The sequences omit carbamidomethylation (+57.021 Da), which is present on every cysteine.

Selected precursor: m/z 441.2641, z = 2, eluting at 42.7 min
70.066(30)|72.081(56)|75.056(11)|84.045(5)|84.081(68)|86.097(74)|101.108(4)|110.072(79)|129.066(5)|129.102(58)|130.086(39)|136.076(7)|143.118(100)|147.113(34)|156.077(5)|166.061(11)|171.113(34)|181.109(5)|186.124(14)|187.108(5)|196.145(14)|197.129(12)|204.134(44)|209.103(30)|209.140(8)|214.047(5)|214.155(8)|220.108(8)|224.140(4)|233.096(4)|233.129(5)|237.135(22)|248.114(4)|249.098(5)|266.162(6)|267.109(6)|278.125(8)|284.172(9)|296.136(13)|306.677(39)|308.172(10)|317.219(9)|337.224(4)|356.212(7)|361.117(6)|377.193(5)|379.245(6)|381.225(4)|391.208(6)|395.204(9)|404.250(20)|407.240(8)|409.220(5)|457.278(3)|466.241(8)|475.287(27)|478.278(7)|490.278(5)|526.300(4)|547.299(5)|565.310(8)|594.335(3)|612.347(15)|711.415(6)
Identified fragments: y1 147.113, y2 204.134, y3 317.219, y4 404.250, y5 475.287, y6 612.347, y6 2+ 306.677, y7 711.415, y7 2+ 356.212, b2 171.113, b4 407.240, b5 478.278, b6 565.310, y1-H2O 129.102, y1-NH3 130.086, y2-H2O 186.124, y2-NH3 187.108, y5-H2O 457.278, y6-H2O 594.335, b6-H2O 547.299, a2 143.118, a4 379.245, internal-HA-CO 181.109, internal-HA 209.103, internal-VH-CO 209.140, internal-VH 237.135, internal-HAS-H2O 278.125, internal-HAS 296.136, internal-VHA 308.172, internal-VHAS 395.204, internal-HASI 409.220, immonium V 72.081, immonium K-NH3 84.081, immonium L/I 86.097, immonium K 101.108, immonium H 110.072
Proposed sequence: GIVHASIGK, near certain
Error: +0.7 ppm | Intensity explained: 81% | Bond coverage: 7 of 8 | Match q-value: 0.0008 | Measured neutral mass: 880.514 Da

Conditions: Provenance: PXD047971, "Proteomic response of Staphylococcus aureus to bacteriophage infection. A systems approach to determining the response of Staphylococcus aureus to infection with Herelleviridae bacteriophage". In terms of species, the sample is from Staphylococcus aureus. Conditions of this sample: strain: SA191REV (sequence type 239); material: cells; medium: LB. Digestion protease: trypsin. The peptides were measured on Q Exactive HF.